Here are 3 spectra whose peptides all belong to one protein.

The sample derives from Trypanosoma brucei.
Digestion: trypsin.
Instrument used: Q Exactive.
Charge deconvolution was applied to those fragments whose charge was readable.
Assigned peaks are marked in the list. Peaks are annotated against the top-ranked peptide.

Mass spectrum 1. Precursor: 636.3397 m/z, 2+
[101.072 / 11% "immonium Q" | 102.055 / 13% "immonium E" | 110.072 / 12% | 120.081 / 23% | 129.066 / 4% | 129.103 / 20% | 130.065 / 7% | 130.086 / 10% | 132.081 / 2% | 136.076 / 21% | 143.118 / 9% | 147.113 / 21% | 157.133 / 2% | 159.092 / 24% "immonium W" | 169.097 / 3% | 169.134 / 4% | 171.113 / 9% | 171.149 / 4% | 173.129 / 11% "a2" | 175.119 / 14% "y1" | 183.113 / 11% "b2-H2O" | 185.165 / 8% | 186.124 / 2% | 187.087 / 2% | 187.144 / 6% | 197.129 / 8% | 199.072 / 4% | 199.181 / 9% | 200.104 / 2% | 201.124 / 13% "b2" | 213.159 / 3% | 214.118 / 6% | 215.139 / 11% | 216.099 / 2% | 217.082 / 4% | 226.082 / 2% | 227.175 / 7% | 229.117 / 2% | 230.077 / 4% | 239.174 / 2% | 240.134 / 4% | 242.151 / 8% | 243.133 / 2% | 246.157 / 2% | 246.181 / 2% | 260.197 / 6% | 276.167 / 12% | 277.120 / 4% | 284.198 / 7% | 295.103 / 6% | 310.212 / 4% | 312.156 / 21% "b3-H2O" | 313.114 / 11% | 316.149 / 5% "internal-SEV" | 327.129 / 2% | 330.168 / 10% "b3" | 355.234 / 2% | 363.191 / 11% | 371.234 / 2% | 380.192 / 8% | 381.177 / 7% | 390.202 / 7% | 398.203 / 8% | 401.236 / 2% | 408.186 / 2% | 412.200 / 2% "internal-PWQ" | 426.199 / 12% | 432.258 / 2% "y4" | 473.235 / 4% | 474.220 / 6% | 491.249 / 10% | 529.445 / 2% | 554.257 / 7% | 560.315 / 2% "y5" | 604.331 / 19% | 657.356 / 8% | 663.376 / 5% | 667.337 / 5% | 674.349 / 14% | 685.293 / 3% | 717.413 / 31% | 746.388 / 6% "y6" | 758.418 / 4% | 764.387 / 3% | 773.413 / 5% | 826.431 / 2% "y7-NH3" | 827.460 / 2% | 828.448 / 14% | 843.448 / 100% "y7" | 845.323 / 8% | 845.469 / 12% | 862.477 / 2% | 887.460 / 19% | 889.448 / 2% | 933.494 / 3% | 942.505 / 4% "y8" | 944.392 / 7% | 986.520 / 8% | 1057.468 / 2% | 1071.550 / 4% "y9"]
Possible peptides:
1. LSEVPWQLSGR | 0.99

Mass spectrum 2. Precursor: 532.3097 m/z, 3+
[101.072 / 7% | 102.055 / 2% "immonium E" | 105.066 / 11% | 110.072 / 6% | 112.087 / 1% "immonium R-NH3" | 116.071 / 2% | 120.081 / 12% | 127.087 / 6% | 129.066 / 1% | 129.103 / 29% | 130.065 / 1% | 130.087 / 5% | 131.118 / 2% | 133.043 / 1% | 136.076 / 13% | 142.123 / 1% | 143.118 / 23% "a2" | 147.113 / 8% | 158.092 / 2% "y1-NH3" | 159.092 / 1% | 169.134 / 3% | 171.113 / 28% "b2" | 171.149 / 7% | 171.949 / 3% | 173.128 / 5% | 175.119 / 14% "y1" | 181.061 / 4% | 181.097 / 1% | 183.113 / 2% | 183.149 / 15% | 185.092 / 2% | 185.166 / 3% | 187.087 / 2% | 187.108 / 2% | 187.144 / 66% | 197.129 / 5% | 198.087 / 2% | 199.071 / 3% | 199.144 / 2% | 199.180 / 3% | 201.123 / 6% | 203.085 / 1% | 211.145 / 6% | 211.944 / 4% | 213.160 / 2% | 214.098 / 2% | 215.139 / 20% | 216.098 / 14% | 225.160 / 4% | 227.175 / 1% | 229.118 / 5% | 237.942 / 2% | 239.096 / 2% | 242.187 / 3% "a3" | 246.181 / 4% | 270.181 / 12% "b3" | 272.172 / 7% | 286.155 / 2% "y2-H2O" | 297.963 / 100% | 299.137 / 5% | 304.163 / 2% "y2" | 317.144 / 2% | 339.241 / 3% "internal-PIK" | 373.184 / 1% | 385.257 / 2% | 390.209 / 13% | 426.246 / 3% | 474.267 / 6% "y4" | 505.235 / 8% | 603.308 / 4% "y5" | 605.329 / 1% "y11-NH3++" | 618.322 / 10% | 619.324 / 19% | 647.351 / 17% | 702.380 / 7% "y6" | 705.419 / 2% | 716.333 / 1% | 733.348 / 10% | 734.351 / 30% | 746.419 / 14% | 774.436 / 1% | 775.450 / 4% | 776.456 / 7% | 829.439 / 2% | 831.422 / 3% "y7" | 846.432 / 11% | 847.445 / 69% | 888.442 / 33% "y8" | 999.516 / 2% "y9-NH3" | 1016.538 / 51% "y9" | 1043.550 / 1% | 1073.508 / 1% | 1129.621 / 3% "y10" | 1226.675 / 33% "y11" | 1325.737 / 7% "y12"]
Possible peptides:
1. VAVVPIKGEVEGIER | 0.99

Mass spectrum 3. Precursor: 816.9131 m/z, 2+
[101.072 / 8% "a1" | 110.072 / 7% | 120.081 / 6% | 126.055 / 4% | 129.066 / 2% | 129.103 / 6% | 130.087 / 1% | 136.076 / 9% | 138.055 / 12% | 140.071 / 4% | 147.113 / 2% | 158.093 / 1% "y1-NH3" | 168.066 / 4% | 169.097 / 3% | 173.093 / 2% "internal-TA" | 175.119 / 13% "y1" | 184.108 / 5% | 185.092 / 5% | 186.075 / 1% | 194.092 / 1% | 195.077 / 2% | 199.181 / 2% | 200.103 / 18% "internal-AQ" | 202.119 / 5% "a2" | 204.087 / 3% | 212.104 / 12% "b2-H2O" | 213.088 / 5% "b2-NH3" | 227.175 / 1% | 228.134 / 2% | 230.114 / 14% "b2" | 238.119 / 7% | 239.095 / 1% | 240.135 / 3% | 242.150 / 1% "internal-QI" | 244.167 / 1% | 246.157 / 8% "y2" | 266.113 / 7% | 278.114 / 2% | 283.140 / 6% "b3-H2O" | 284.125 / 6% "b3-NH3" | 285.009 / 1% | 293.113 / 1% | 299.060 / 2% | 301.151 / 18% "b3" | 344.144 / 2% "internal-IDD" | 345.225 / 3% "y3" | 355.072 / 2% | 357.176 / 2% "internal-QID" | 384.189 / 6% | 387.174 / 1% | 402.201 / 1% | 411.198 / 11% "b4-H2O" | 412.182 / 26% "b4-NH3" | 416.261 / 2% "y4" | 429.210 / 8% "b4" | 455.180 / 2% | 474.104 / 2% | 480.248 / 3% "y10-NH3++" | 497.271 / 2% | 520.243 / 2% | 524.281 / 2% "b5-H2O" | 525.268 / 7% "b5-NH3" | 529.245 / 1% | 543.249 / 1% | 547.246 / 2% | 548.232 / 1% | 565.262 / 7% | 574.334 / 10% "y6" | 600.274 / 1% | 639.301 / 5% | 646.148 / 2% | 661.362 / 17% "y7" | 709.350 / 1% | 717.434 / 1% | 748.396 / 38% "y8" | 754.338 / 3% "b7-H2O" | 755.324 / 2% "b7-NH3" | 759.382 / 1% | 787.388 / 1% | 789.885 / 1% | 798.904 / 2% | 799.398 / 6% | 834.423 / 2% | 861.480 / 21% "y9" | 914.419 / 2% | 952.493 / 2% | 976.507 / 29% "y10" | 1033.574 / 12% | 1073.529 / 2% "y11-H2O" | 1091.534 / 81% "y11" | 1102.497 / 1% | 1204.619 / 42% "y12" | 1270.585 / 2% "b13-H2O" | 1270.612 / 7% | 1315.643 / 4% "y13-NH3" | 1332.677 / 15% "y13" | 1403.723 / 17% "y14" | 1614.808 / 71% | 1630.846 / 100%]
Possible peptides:
1. QTAQIDDLSSGTAVAR | 0.99

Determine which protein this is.
IFT80/172/WDR35 TPR domain-containing protein (Tb10.70.6920, Q38CC3).